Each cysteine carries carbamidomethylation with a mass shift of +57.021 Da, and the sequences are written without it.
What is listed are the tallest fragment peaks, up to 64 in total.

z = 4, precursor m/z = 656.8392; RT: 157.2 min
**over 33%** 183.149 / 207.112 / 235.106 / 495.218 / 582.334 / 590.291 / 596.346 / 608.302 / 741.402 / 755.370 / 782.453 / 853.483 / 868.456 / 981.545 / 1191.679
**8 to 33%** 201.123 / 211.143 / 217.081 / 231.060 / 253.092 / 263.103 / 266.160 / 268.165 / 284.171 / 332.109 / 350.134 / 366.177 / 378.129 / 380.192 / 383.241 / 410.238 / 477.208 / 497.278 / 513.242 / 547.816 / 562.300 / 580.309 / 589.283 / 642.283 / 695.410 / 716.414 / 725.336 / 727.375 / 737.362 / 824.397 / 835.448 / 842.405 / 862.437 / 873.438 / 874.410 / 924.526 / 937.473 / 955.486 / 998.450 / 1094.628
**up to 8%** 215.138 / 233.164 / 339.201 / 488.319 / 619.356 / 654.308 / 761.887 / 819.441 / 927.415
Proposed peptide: EIHDLFLSFDDTPLGAASLAQVHK
Confidence in the match: 99%
Next best: none in contention
PTMs: none; Elemental formula: C119H182N30O37; Calculated monoisotopic mass: 2623.3282 Da; Intensity explained: 83%; Backbone bonds with an ion: 17 of 23; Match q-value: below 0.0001; From protein: AarF domain-containing protein kinase 1 (Adck1, Q9D0L4); Precursor neutral mass: 2623.328 Da; Residues whose order the peaks leave open: E1-H3, D10-T12, A20-Q21, H23-K24
Peak assignments:
internal-PL-CO 183.149
internal-LS 201.123
internal-SF-CO 207.112
internal-PL 211.143
a2 215.138
internal-DT 217.081
internal-DD 231.060
internal-SF 235.106
internal-HD 253.092
internal-FD 263.103
y2-H2O 266.160
internal-PLG 268.165
y2 284.171
internal-DDT 332.109
internal-PLGA 339.201
internal-SFD 350.134
internal-IHD 366.177
internal-FDD 378.129
b3 380.192
y3 383.241
internal-PLGAA 410.238
b4-H2O 477.208
b4 495.218
internal-HDLF 513.242
y11^2+ 547.816
a5 580.309
y5 582.334
b5-H2O 590.291
y12^2+ 596.346
b5 608.302
y6 695.410
a6 727.375
b6-H2O 737.362
b6 755.370
y15^2+ 761.887
y7 782.453
y8 853.483
b7 868.456
y9 924.526
b8-H2O 937.473
b8 955.486
y10 981.545
y11 1094.628
y12 1191.679

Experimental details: The sample comes from Mus musculus. Sample conditions: material: whole brain lysate immunoprecipitate; treatment: anti-Gαo IP, GDP; dose: 100 µM nucleotide; extract: gel plug in-gel tryptic digest. Digestion: trypsin. The measurements used Q Exactive Plus as the mass spectrometer and HCD for fragmentation.